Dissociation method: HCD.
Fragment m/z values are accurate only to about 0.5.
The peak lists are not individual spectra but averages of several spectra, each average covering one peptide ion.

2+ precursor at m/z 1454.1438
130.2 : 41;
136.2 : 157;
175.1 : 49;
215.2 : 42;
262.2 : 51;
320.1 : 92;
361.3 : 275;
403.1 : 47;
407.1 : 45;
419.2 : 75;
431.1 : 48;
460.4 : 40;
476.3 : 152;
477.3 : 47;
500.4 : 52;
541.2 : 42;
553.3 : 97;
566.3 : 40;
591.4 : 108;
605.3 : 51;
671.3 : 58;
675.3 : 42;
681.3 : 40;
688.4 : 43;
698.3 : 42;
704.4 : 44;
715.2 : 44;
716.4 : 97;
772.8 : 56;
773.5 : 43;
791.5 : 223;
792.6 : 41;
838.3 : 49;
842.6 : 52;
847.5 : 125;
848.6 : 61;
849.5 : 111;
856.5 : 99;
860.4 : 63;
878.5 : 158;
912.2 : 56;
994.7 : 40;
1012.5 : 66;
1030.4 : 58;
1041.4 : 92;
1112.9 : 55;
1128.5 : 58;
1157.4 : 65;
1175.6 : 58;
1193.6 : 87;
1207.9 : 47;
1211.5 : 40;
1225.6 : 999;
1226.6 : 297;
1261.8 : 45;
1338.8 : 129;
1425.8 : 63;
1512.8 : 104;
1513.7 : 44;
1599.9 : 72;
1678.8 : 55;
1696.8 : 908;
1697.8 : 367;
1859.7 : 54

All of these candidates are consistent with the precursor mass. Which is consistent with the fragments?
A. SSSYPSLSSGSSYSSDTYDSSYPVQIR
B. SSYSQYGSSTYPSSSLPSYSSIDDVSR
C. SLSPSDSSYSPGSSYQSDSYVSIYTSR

Pick B, SSYSQYGSSTYPSSSLPSYSSIDDVSR.

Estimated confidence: 0.99
Marked peaks: immonium Y 136.2, y2 262.2, b3-H2O 320.1, y3 361.3, b4-H2O 407.1, y4 476.3, y4 isotope 477.3, b5 553.3, y5 591.4, a6 688.4, b6-H2O 698.3, y6 704.4, b6 716.4, y7 791.5, y7 isotope 792.6, b8-H2O 842.6, b8 860.4, y8 878.5, b10-H2O 1030.4, y9 1041.4, y10 1128.5, b11-H2O 1193.6, b11 1211.5, y11 1225.6, y11 isotope 1226.6, y12 1338.8, y13 1425.8, y14 1512.8, y14 isotope 1513.7, y15 1599.9, y16-H2O 1678.8, y16 1696.8, y16 isotope 1697.8